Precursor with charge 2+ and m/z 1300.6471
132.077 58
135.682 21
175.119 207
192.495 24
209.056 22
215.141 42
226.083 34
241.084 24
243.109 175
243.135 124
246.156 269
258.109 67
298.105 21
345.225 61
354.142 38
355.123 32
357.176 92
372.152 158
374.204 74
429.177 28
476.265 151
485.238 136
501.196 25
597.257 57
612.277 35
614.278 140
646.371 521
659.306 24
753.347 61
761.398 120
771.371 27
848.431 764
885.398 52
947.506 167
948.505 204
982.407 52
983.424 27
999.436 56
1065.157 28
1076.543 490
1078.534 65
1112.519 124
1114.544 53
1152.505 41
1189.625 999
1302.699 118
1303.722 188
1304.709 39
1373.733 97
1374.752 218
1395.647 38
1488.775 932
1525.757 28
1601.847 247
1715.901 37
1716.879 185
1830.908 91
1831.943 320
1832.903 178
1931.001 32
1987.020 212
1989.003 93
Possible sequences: {"IENQEGVDNIDAILEVSDGLMVAR": "99%"}
Mass error: -0.1 ppm; Bonds covered: 20 of 23; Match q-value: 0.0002; Protein: Pyruvate kinase (pyk, P80885); Position in protein: 221-244; Observed mass: 2599.280 Da; Residues whose order the peaks leave open: I1-E2, G6-V7, G19-L20
Identified fragments:
132.077 58 none
135.682 21 none
175.119 207 y1
192.495 24 none
209.056 22 none
215.141 42 a2
226.083 34 none
241.084 24 none
243.109 175 int(NQ)
243.135 124 b2
246.156 269 y2
258.109 67 int(QE)
298.105 21 none
345.225 61 y3
354.142 38 int(ENQ-H2O)
355.123 32 none
357.176 92 b3
372.152 158 int(ENQ)
374.204 74 none
429.177 28 none
476.265 151 y4
485.238 136 b4
501.196 25 int(ENQE)
597.257 57 b5-NH3
612.277 35 none
614.278 140 b5
646.371 521 y6
659.306 24 none
753.347 61 b7-NH3
761.398 120 y7
771.371 27 none
848.431 764 y8
885.398 52 b8
947.506 167 y9
948.505 204 none
982.407 52 b9-NH3
983.424 27 none
999.436 56 b9
1065.157 28 none
1076.543 490 y10
1078.534 65 none
1112.519 124 b10
1114.544 53 none
1152.505 41 none
1189.625 999 y11
1302.699 118 y12
1303.722 188 none
1304.709 39 none
1373.733 97 y13
1374.752 218 none
1395.647 38 none
1488.775 932 y14
1525.757 28 none
1601.847 247 y15
1715.901 37 y16
1716.879 185 none
1830.908 91 y17
1831.943 320 none
1832.903 178 none
1931.001 32 none
1987.020 212 y19
1989.003 93 none

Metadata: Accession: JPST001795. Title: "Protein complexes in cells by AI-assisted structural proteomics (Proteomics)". Sample: Bacillus subtilis subsp. subtilis str. 168. The sample: strain: 168. Digested with trypsin. Which instrument? Q Exactive.